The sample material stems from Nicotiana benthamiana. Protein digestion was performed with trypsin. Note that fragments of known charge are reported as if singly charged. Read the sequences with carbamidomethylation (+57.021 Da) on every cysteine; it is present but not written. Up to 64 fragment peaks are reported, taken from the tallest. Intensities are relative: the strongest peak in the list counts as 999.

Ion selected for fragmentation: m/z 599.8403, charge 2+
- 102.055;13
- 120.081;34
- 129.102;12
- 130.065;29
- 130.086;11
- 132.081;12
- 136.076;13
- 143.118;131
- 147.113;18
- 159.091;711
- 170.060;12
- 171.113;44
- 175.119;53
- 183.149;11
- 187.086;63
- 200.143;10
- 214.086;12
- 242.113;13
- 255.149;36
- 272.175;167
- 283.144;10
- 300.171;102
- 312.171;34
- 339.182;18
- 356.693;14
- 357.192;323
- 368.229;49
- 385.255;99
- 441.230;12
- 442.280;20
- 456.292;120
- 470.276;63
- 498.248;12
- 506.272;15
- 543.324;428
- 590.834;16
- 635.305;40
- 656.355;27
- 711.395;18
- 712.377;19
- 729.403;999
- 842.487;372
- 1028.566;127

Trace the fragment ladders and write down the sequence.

The precursor ion (m/z 599.8403, charge 2+) has a neutral mass of 1197.666 Da.

Starting from water plus a proton (19.018), the y series reads from the C-terminus:
y1 175.119: +156.101 = R
y3 385.255: +210.136 = possibly L/I + P (order not shown)
y4 456.292: +71.037 = A
y5 543.324: +87.032 = S
y6 729.403: +186.079 = W
y7 842.487: +113.084 = L/I
y8 1028.566: +186.079 = W
Subtracting the last y ion from MH+: 170.11 = possibly A + V, or G + L/I (order not shown)

Beginning at a proton (1.007), read the b ions from the N-terminus:
b2 171.113: +170.106 = possibly A + V, or G + L/I (order not shown)
b3 357.192: +186.079 = W
b4 470.276: +113.084 = L/I
b5 656.355: +186.079 = W

Partial sequence: [170.106 Da]WLWSA[210.136 Da]R. L = Leu or Ile.

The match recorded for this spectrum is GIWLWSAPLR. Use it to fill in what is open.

170.106 = GI (calculated 170.106)
210.136 = PL (calculated 210.137)
The whole peptide comes to 1197.666 Da, against 1197.666 measured.

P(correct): 99%
Assignments: [(143.118, "a2"), (159.091, "imm W"), (171.113, "b2"), (175.119, "y1"), (272.175, "internal IW-28"), (300.171, "internal IW"), (339.182, "b3-18"), (356.693, "y6-17(2+)"), (357.192, "b3"), (368.229, "y3-17"), (385.255, "y3"), (442.280, "a4"), (456.292, "y4"), (470.276, "b4"), (506.272, "y8-17(2+)"), (543.324, "y5"), (590.834, "p-18(2+)"), (656.355, "b5"), (711.395, "y6-18"), (712.377, "y6-17"), (729.403, "y6"), (842.487, "y7"), (1028.566, "y8")]